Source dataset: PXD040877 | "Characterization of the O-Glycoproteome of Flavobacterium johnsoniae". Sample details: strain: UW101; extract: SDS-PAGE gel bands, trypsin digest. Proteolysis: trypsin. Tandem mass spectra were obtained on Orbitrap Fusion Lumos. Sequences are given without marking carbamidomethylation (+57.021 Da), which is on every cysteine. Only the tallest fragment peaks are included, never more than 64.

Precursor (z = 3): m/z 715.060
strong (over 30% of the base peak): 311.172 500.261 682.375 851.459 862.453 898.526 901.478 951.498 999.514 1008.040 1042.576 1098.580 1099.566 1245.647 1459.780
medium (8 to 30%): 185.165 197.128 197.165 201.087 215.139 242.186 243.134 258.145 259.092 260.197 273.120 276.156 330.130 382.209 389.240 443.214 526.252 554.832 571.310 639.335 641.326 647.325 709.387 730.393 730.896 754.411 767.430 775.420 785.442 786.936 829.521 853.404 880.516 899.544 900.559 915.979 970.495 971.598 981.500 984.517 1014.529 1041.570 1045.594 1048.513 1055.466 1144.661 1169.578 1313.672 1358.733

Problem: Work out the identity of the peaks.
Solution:
y2: 276.156
y3: 389.240
y5: 647.325
y6: 775.420
y7: 862.453
y8: 999.514
y8^2: 500.261
y9: 1098.580
y10: 1245.647
y11: 1358.733
y12: 1459.780
y12^2: 730.393
y13^2: 786.936
y14^2: 851.459
y15^2: 915.979
y16^2: 951.498
y17^2: 1008.040
b2: 242.186
b5: 571.310
b7: 785.442
b8: 898.526
b9: 1045.594
b10: 1144.661
y2-H2O: 258.145
y8-H2O: 981.500
b7-H2O: 767.430
b8-H2O: 880.516
precursor-NH3^3: 709.387
int IT-H2O: 197.128
int AE: 201.087
int IT: 215.139
int EI: 243.134
int EE: 259.092
int AEE: 330.130
int LAEE: 443.214
y12^2 M+1: 730.896

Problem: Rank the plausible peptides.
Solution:
- KLAEEITIFVHSKEELEK (confident)

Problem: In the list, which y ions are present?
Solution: y2, y3, y5, y6, y7, y8, y9, y10, y11, y12, y13, y14, y15, y16 and y17.